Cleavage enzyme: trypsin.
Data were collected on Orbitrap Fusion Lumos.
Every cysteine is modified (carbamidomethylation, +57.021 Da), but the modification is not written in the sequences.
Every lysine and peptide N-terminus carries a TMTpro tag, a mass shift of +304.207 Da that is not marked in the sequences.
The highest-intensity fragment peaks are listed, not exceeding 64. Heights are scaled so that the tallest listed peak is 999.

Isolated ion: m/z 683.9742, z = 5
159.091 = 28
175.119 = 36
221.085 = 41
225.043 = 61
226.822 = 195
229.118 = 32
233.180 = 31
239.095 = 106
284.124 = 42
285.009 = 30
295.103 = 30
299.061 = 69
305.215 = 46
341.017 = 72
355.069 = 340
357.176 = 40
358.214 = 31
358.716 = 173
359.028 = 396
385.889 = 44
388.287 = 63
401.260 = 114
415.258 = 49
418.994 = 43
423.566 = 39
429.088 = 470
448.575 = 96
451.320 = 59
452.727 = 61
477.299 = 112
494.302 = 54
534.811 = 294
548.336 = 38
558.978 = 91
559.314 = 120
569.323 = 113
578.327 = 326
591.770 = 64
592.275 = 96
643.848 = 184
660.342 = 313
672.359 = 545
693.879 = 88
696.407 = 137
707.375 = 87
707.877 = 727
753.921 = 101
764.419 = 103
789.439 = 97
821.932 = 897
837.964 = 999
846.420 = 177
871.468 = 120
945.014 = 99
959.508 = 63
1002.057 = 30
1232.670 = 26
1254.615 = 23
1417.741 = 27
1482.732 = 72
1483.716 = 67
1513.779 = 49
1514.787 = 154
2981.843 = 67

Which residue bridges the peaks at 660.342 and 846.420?
Subtraction gives 186.078, which matches the residue mass of tryptophan (W) (186.079).

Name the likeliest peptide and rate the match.
1. SEKDSMGAIDVPADKLWGAQTQR (confidence 0.99)

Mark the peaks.
imm. W (159.09); y1 (175.12); ID internal (229.12); PAD internal (284.12); tag ion (305.22); GAID internal (357.18); b3²⁺ (477.30); b4²⁺ (534.81); KD internal (548.34); y12³⁺ (558.98); y12³⁺+i (559.31); b5-H2O²⁺ (569.32); b5²⁺ (578.33); b6²⁺ (643.85); y6 (660.34); b7²⁺ (672.36); y9²⁺ (696.41); b8²⁺ (707.88); y10²⁺ (753.92); b9²⁺ (764.42); y11²⁺ (789.44); b10²⁺ (821.93); y12²⁺ (837.96); y7 (846.42); b11²⁺ (871.47); y14²⁺ (945.01); y8 (959.51)

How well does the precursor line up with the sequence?
m/z (calc) = 683.9750; error = -1.2 ppm.